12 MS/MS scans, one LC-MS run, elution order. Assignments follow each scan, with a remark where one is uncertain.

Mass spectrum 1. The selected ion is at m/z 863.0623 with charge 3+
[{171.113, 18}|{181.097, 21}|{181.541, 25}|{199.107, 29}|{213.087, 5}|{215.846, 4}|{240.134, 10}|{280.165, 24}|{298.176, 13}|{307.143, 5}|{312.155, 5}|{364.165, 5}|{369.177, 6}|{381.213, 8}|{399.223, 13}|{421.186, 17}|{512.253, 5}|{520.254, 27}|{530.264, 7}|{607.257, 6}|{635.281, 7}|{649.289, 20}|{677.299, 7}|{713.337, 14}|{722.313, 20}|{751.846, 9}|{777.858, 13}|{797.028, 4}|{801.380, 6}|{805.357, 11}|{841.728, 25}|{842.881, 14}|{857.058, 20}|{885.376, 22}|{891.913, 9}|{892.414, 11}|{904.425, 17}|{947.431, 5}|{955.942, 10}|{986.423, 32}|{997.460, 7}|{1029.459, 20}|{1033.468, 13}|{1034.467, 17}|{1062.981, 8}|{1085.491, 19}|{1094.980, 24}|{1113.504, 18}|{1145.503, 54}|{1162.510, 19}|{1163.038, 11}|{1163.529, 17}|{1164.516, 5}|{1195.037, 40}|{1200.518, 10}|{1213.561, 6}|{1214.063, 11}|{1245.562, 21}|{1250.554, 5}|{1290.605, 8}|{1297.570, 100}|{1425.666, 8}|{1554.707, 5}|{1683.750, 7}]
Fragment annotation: y2+ (307.14); y3+ (364.17); y4+ (421.19); y5+ (520.25); y6+ (635.28); y7+ (722.31); y8+ (885.38); y9+ (986.42); y10+ (1085.49); y11+ (1200.52); y12+ (1297.57); y12++ (649.29); y13+ (1425.67); y13++ (713.34); y14+ (1554.71); y14++ (777.86); y15+ (1683.75); y16++ (891.91); y17++ (955.94); y18++ (1029.46); y19++ (1094.98); y20++ (1145.50); y21++ (1195.04); y21+++ (797.03); y22++ (1245.56); b2+ (199.11); b3+ (298.18); b4+ (399.22); b5+ (530.26); b6+ (677.30); b7+ (805.36); b8+ (904.43); b9+ (1033.47); b10+ (1162.51); b11+ (1290.61); b13++ (751.85); b14++ (801.38); b18++ (1034.47); y17-NH3++ (947.43); y18-CH4SO++ (997.46); y19-CH4SO++ (1062.98); y20-CH4SO++ (1113.50); y21-CH4SO++ (1163.04); y22-CH4SO++ (1213.56); b2-H2O+ (181.10); b3-H2O+ (280.17); b4-H2O+ (381.21); b5-H2O+ (512.25); a2+ (171.11); precursor-CH4SO+++ (841.73); precursor-H2O+++ (857.06); int PD (213.09); int PDV (312.16); y16++ M+1 (892.41); y22-CH4SO++ M+1 (1214.06)
Likeliest peptide: PTVTMM(ox)QVEEKPDVTYSDVGGC(cam)K
Probability: 99%
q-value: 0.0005
Species: Homo sapiens
Precursor neutral mass: 2586.165 Da
Termini: one end was not made by the enzyme

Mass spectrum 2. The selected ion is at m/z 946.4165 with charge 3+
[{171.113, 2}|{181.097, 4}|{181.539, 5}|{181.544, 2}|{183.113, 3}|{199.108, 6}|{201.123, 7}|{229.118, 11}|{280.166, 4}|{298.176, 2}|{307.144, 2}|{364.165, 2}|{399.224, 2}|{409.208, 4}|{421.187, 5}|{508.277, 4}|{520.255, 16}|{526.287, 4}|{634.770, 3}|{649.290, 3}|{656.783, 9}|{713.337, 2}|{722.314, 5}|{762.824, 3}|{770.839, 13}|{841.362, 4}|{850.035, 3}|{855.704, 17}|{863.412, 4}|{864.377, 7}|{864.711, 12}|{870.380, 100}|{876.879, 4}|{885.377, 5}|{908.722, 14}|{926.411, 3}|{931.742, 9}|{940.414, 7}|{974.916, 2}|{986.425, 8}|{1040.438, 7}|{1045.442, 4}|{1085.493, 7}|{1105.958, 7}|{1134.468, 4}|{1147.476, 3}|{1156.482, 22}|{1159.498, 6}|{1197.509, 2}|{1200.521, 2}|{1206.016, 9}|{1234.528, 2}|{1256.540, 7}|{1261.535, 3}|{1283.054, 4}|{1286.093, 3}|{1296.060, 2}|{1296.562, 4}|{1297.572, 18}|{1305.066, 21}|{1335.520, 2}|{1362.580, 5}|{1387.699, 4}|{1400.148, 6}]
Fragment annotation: y2+ (307.14); y3+ (364.17); y4+ (421.19); y5+ (520.26); y7+ (722.31); y8+ (885.38); y9+ (986.43); y10+ (1085.49); y11+ (1200.52); y12+ (1297.57); y12++ (649.29); y13++ (713.34); y17++ (974.92); y18++ (1040.44); y19++ (1105.96); y20++ (1156.48); y21++ (1206.02); y22++ (1256.54); y23++ (1305.07); y23+++ (870.38); y24++ (1362.58); y24+++ (908.72); b2+ (229.12); b5+ (526.29); b13++ (770.84); b15++ (876.88); b16++ (926.41); b20++ (1159.50); y20-H2O++ (1147.48); y21-NH3++ (1197.51); y23-H2O++ (1296.06); y23-NH3++ (1296.56); b4-H2O+ (409.21); b5-H2O+ (508.28); a2+ (201.12); a3+ (298.18); precursor-H2O+++ (940.41); int PT-CO (171.11); int PT-H2O (181.10); int PT (199.11); int PTVT (399.22)
Likeliest peptide: IDPTVTMMQVEEKPDVTYSDVGGC(cam)K with a calcium ion in place of two protons (+37.947 Da) (unlocalised)
Probability: 90%
Species: Homo sapiens
Precursor neutral mass: 2836.228 Da

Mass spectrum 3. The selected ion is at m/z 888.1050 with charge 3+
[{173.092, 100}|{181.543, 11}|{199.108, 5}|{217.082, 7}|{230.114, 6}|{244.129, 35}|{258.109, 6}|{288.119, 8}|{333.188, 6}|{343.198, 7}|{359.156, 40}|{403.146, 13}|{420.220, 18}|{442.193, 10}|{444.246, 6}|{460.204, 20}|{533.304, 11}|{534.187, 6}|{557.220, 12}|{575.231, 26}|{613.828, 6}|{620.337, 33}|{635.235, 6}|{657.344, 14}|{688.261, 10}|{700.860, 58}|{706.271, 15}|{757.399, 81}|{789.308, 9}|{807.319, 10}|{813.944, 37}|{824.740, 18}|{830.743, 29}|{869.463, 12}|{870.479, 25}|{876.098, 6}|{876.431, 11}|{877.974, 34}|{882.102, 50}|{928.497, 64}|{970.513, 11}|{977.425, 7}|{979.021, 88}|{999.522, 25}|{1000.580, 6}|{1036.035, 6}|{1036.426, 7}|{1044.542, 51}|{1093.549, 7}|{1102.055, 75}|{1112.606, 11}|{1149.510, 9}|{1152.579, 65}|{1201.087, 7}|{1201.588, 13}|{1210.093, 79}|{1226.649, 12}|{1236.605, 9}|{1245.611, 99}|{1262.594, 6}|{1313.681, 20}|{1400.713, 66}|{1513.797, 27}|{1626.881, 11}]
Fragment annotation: y3+ (333.19); y4+ (420.22); y5+ (533.30); y6+ (620.34); y7+ (757.40); y8+ (870.48); y9+ (999.52); y10+ (1112.61); y11+ (1226.65); y11++ (613.83); y12+ (1313.68); y12++ (657.34); y13+ (1400.71); y13++ (700.86); y14+ (1513.80); y15+ (1626.88); y15++ (813.94); y16++ (877.97); y17++ (928.50); y18++ (979.02); y19++ (1044.54); y20++ (1102.06); y21++ (1152.58); y22++ (1210.09); y23++ (1245.61); y23+++ (830.74); b2+ (173.09); b3+ (244.13); b4+ (359.16); b5+ (460.20); b6+ (575.23); b7+ (706.27); b8+ (807.32); b10+ (1036.43); b11+ (1149.51); b12+ (1262.59); y16-NH3++ (869.46); y18-NH3++ (970.51); y19-NH3++ (1036.04); y20-NH3++ (1093.55); y22-H2O++ (1201.09); y22-NH3++ (1201.59); y23-H2O++ (1236.61); b5-H2O+ (442.19); b6-H2O+ (557.22); b7-H2O+ (688.26); b8-H2O+ (789.31); precursor-H2O+++ (882.10); int DT (217.08); int TQ (230.11); int AAD (258.11); int ADT (288.12); int TQL (343.20); int ADTD (403.15); int TTQL (444.25)
Likeliest peptide: TAADTDMTTQLISSNLELHSLSTGR
Probability: 99%
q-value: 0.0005
Species: Homo sapiens
Precursor neutral mass: 2661.293 Da
Termini: one end was not made by the enzyme

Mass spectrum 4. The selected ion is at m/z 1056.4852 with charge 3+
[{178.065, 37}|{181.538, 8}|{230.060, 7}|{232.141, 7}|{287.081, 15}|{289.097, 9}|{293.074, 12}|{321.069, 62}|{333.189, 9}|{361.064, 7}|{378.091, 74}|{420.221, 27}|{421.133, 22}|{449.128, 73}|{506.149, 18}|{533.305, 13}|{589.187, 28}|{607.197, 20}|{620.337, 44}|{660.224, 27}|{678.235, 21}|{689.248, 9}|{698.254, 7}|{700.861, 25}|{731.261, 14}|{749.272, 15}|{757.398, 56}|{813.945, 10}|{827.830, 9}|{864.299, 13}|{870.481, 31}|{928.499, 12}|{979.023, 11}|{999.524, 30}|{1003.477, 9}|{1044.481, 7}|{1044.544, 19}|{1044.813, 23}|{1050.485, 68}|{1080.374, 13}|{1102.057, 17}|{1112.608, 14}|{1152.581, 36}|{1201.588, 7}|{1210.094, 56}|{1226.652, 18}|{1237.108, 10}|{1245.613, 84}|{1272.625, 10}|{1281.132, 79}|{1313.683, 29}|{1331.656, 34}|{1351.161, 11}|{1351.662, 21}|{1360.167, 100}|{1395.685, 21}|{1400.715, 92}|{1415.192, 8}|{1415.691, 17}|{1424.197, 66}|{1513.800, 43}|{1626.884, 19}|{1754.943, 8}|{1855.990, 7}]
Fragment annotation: y2+ (232.14); y3+ (333.19); y4+ (420.22); y5+ (533.31); y6+ (620.34); y7+ (757.40); y8+ (870.48); y9+ (999.52); y10+ (1112.61); y11+ (1226.65); y12+ (1313.68); y13+ (1400.72); y13++ (700.86); y14+ (1513.80); y15+ (1626.88); y15++ (813.95); y16+ (1754.94); y17+ (1855.99); y17++ (928.50); y18++ (979.02); y19++ (1044.54); y20++ (1102.06); y21++ (1152.58); y22++ (1210.09); y23++ (1245.61); y24++ (1281.13); y25++ (1331.66); y26++ (1360.17); y27++ (1395.69); y28++ (1424.20); b2+ (321.07); b3+ (378.09); b4+ (449.13); b5+ (506.15); b6+ (607.20); b7+ (678.24); b8+ (749.27); b9+ (864.30); b11+ (1080.37); y22-NH3++ (1201.59); y23-NH3++ (1237.11); y24-NH3++ (1272.63); y26-H2O++ (1351.16); y26-NH3++ (1351.66); y28-H2O++ (1415.19); y28-NH3++ (1415.69); b6-H2O+ (589.19); b7-H2O+ (660.22); b8-H2O+ (731.26); a2+ (293.07); a4+ (421.13); precursor-H2O+++ (1050.49); int C(cam)GA (289.10)
Likeliest peptide: C(cam)C(cam)GAGTAADTDMTTQLISSNLELHSLSTGR
Probability: 99%
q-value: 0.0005
Species: Homo sapiens
Precursor neutral mass: 3166.434 Da
Termini: one end was not made by the enzyme

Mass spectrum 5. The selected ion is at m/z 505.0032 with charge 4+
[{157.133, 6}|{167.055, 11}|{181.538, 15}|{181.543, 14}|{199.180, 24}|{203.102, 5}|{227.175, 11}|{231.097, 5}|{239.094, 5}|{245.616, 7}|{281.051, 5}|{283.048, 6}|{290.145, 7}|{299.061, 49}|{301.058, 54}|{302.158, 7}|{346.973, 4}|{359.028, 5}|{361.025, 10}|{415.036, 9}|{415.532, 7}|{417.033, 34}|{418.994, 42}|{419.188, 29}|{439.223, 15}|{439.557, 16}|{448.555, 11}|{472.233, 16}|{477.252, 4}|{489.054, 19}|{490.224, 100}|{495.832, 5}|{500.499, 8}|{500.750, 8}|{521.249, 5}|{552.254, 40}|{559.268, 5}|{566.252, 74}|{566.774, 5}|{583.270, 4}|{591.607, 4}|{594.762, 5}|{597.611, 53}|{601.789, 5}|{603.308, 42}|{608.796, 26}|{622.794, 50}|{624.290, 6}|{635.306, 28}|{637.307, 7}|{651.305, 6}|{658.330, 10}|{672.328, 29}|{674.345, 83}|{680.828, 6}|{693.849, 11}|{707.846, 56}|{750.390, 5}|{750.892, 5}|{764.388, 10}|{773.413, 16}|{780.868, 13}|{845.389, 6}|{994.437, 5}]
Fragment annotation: y2+ (290.15); y3+ (419.19); y4+ (490.22); y4++ (245.62); y5+ (603.31); y5++ (302.16); y6+ (674.35); y7+ (773.41); y11++ (624.29); y12++ (680.83); y14++ (780.87); y15++ (845.39); y16+++ (597.61); y17+++ (635.31); b2+ (227.18); b9+ (994.44); b10++ (566.25); b11++ (622.79); b12++ (672.33); b13++ (707.85); b14++ (764.39); a2+ (199.18); precursor-H2O++++ (500.50); precursor-NH3++++ (500.75); int TE-CO (203.10); int TE (231.10)
Likeliest peptide: ILTEAEIDAHLVALAERD + a calcium ion in place of two protons (+37.947 Da) (site open)
Probability: 90%
Species: Homo sapiens
Precursor neutral mass: 2015.984 Da

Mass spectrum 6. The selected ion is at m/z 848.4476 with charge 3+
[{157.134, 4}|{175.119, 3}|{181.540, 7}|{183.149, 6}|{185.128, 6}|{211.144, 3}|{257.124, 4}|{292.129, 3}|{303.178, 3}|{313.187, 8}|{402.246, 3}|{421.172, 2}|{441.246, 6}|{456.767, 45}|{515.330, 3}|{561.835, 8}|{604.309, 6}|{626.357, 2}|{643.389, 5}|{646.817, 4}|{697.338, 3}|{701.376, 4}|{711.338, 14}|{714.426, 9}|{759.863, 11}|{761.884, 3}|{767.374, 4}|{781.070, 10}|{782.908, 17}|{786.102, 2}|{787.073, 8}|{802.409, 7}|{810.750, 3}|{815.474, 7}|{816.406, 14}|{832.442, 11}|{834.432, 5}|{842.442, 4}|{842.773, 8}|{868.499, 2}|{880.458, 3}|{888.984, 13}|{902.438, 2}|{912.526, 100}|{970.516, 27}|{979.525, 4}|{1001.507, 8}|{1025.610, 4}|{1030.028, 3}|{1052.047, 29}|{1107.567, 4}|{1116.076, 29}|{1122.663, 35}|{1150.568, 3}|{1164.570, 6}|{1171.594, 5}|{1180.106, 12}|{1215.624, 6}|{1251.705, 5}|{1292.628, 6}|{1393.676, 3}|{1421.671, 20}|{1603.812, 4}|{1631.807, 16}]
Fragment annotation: nothing assigned
Likeliest peptide: unidentified
Precursor neutral mass: 2542.321 Da

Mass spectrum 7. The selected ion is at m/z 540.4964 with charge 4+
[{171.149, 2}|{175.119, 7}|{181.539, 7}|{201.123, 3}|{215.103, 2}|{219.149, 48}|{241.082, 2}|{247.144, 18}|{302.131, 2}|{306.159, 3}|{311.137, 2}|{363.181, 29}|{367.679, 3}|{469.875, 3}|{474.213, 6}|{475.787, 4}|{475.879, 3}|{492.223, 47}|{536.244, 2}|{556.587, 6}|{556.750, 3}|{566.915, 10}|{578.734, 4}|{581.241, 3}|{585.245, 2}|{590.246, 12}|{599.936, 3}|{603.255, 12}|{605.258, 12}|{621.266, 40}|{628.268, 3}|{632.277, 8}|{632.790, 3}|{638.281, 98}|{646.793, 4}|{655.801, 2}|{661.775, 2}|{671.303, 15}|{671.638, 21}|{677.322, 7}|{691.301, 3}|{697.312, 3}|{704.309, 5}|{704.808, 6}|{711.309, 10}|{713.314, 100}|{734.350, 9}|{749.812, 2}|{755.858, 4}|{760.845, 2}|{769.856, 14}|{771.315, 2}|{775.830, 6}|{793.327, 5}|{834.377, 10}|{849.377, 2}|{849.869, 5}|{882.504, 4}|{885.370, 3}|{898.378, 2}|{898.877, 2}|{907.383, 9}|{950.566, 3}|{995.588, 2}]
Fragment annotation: nothing assigned
Likeliest peptide: unknown
Precursor neutral mass: 2157.956 Da

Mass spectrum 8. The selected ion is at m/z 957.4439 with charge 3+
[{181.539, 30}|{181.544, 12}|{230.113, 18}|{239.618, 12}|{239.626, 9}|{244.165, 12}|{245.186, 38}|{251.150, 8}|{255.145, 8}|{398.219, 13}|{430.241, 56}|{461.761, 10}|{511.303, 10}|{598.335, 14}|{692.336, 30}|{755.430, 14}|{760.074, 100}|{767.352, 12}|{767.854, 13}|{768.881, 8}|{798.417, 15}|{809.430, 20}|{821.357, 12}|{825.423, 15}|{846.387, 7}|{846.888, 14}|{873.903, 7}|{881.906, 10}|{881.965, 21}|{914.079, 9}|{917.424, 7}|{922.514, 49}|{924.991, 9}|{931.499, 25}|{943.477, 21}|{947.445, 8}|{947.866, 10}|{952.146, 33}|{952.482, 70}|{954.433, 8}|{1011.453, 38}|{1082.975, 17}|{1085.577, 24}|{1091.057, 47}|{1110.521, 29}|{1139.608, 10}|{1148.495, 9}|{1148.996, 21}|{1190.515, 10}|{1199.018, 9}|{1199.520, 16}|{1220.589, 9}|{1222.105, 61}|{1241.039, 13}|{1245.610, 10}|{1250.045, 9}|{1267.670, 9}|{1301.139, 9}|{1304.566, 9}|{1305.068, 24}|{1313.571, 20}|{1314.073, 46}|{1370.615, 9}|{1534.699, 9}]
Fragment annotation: y2+ (245.19); b2+ (251.15); b3+ (398.22); b4+ (511.30); b5+ (598.34); b7+ (809.43); b8+ (922.51); b8++ (461.76); b9+ (1085.58); b10+ (1245.61); b13++ (767.35); b15++ (846.39); b16++ (881.91); b17++ (917.42); b20++ (1082.98); b21++ (1148.50); b22++ (1199.02); b24++ (1313.57); y25-NH3++ (1370.62); b22-NH3++ (1190.52); b23-NH3++ (1241.04); b24-H2O++ (1304.57); b24-NH3++ (1305.07); int AGT (230.11); b13++ M+1 (767.85); b15++ M+1 (846.89); b21++ M+1 (1149.00); b22++ M+1 (1199.52); b24++ M+1 (1314.07)
Likeliest peptide: IHFISPNIYC(cam)C(cam)GAGTAADTDMTTQLI
Probability: 99%
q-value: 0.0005
Species: Homo sapiens
Precursor neutral mass: 2869.310 Da
Termini: one end was not made by the enzyme

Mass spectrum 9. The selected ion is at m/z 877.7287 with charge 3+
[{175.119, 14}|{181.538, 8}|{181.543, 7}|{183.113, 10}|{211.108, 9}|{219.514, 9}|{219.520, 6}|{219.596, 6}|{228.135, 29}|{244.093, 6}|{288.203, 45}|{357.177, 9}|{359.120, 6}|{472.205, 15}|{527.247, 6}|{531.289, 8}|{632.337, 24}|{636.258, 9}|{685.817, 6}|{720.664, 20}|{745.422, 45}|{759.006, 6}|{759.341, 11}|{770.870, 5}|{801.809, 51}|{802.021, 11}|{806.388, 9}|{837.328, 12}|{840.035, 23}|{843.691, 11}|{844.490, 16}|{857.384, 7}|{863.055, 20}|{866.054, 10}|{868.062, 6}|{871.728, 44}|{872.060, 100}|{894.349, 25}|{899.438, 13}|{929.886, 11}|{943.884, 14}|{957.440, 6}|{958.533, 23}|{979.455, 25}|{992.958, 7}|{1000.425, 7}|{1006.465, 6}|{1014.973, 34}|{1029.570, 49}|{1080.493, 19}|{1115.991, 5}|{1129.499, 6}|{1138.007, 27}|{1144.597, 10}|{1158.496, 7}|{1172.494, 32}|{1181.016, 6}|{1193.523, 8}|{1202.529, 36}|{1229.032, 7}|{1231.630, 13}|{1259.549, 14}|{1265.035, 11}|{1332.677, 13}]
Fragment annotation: nothing assigned
Likeliest peptide: no confident match
Precursor neutral mass: 2630.164 Da

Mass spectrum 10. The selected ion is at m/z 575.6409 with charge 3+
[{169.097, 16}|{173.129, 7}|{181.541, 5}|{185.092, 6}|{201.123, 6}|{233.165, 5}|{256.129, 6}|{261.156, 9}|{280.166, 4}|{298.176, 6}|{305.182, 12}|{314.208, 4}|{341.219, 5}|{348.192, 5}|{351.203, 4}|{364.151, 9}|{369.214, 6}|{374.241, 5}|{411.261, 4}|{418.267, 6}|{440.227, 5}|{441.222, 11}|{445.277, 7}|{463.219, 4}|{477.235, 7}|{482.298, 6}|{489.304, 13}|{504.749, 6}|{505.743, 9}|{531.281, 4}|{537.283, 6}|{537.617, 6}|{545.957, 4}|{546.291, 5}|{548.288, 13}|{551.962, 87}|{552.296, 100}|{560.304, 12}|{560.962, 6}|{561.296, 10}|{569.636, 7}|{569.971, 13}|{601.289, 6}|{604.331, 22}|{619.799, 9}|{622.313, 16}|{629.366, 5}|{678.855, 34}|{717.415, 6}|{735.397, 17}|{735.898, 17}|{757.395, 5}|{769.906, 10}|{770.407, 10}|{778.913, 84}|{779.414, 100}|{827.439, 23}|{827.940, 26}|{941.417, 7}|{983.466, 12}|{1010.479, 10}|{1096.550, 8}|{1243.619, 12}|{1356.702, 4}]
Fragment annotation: y3+ (305.18); y4+ (418.27); y5+ (489.30); y6+ (604.33); y7+ (717.42); y9+ (983.47); y10+ (1096.55); y11+ (1243.62); y11++ (622.31); y12+ (1356.70); y12++ (678.86); y13++ (735.40); y14++ (778.91); y15++ (827.44); y15+++ (551.96); b2+ (169.10); b3+ (256.13); b4+ (369.21); b5+ (482.30); b6+ (629.37); y4-NH3++ (201.12); y14-H2O++ (769.91); y14-NH3++ (770.41); b4-H2O+ (351.20); a4+ (341.22); precursor-H2O+++ (569.64); precursor-NH3+++ (569.97); int PSI-H2O (280.17); int PSI (298.18); int SII (314.21); int PSII (411.26); y15+++ M+1 (552.30); y13++ M+1 (735.90); y14++ M+1 (779.41); y15++ M+1 (827.94)
Likeliest peptide: APSIIFIDELDAIGTK with a sodium ion in place of a proton (+21.982 Da) (unlocalised)
Probability: 90%
Species: Homo sapiens
Precursor neutral mass: 1723.901 Da

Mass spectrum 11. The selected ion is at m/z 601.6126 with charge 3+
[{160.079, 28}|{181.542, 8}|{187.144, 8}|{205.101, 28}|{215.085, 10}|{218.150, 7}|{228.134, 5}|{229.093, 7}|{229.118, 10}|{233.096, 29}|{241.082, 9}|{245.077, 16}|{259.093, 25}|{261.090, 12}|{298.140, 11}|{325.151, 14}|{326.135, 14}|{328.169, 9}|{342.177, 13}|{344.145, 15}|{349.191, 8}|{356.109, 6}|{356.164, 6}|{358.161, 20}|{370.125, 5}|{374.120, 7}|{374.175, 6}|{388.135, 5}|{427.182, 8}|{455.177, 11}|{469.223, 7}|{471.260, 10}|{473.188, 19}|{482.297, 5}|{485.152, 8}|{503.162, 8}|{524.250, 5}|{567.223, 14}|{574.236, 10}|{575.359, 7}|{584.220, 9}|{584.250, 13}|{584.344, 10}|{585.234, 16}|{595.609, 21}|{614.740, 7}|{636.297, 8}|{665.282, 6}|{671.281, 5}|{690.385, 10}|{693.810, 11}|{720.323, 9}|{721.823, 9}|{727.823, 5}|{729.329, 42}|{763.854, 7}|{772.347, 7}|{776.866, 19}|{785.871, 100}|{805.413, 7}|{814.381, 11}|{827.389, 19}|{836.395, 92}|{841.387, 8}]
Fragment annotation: y2+ (218.15); y3+ (349.19); y5+ (575.36); y6+ (690.39); y11++ (636.30); y12++ (693.81); y13++ (729.33); y14++ (785.87); y14+++ (524.25); y15++ (836.40); b2+ (233.10); y13-H2O++ (720.32); y14-H2O++ (776.87); y15-H2O++ (827.39); b2-H2O+ (215.09); b3-H2O+ (328.17); a2+ (205.10); precursor-H2O+++ (595.61); int DL (229.12)
Likeliest peptide: MTLADDVTLDDLIMAK, carrying a calcium ion in place of two protons (+37.947 Da) at an undetermined site
Probability: 90%
Species: Homo sapiens
Precursor neutral mass: 1801.816 Da

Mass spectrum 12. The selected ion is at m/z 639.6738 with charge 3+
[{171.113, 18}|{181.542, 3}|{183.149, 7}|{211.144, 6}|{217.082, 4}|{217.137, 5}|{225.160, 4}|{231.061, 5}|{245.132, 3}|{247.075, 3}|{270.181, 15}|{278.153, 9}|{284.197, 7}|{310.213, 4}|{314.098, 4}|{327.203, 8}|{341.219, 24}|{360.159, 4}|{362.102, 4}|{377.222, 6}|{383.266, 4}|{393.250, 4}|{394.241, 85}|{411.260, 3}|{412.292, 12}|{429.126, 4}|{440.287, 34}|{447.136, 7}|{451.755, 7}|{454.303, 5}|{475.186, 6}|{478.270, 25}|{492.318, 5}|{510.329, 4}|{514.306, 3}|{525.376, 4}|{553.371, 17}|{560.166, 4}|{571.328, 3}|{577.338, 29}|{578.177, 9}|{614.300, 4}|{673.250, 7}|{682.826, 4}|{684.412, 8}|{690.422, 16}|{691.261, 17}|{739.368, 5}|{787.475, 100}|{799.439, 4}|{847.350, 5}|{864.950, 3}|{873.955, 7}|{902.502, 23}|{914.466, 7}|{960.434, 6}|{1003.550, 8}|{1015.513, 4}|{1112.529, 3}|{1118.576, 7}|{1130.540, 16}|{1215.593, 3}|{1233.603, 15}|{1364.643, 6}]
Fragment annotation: y2+ (278.15); y3+ (377.22); y4+ (478.27); y5+ (577.34); y6+ (690.42); y7+ (787.48); y7++ (394.24); y8+ (902.50); y8++ (451.76); y9+ (1003.55); y10+ (1118.58); y11+ (1233.60); y12+ (1364.64); y12++ (682.83); y13++ (739.37); y16++ (873.96); b2+ (171.11); b3+ (284.20); b4+ (341.22); b5+ (440.29); b6+ (553.37); b7+ (684.41); b8+ (799.44); b9+ (914.47); b10+ (1015.51); b11+ (1130.54); y11-H2O+ (1215.59); y16-H2O++ (864.95); b11-H2O+ (1112.53); a5+ (412.29); a6+ (525.38); int PL-CO (183.15); int PL (211.14); int DT (217.08); int LM-CO (217.14); int DD (231.06); int LM (245.13); int MD (247.08); int VIG (270.18); int PLV (310.21); int LMD (360.16); int MDD (362.10); int IGVL (383.27); int PLVT (411.26); int DDTD (447.14); int LMDD (475.19); int PLVTV (510.33)
Likeliest peptide: AVIGVLMDDTDPLVTVMK
Probability: 99%
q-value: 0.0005
Species: Homo sapiens
Precursor neutral mass: 1916.000 Da
Termini: one end was not made by the enzyme

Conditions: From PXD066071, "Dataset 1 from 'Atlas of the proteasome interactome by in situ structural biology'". The biological material was derived from Homo sapiens. In situ photo-crosslinking (SDA, UV) of HCT116 cells with a tagged proteasome subunit, followed by pull-down and crosslinking mass spectrometry to map proteasome interactions. These runs are size-exclusion fractions of enriched crosslinked peptides from the 26S proteasome, measured with a BoxCar method. Recorded for this sample: treatment: in situ SDA crosslinking with UV; fraction: SEC fraction 6. Proteolysis: trypsin. Instrument | Orbitrap Eclipse.